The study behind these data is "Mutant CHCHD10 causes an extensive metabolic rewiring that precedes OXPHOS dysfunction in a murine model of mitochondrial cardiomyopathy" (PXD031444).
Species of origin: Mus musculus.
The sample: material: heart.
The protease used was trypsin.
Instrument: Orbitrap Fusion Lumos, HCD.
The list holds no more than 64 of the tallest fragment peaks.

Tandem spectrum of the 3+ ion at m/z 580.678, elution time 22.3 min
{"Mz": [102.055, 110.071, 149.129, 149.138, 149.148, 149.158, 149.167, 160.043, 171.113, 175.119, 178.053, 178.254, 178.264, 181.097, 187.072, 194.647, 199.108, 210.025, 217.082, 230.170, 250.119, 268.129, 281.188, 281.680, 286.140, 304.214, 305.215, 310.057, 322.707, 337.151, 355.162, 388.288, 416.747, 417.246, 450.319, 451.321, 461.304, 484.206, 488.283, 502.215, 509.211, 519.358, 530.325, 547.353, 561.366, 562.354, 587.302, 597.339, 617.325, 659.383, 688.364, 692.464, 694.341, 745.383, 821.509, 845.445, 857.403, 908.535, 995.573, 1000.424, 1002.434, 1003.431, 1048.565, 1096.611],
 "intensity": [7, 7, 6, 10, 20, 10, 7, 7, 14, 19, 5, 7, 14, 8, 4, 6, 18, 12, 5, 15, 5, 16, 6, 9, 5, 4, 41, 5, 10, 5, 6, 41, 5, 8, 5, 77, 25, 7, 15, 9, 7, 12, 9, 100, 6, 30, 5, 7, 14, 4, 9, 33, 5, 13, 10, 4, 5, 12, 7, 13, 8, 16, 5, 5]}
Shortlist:
  NK[+304.2071]PTSSELQK[+304.2071] (near certain)
Modifications: a TMTpro tag on K2 and a TMTpro tag on K10
Formula: C63[13C]14H132N16[15N]4O24
Cleavages seen: 7 of 9
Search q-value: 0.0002
Observed mass: 1739.012 Da
Peaks accounted for: 102.055 imm. E | 268.129 internal PTS-H2O | 281.680 y2-NH3++ | 286.140 internal PTS | 305.215 whole tag | 322.707 b3++ | 416.747 b5++ | 451.321 y1 | 502.215 internal PTSSE | 519.358 a2 | 530.325 b2-NH3 | 547.353 b2 | 561.366 y2-H2O | 562.354 y2-NH3 | 597.339 y8++ | 692.464 y3 | 821.509 y4 | 908.535 y5 | 995.573 y6 | 1048.565 b7 | 1096.611 y7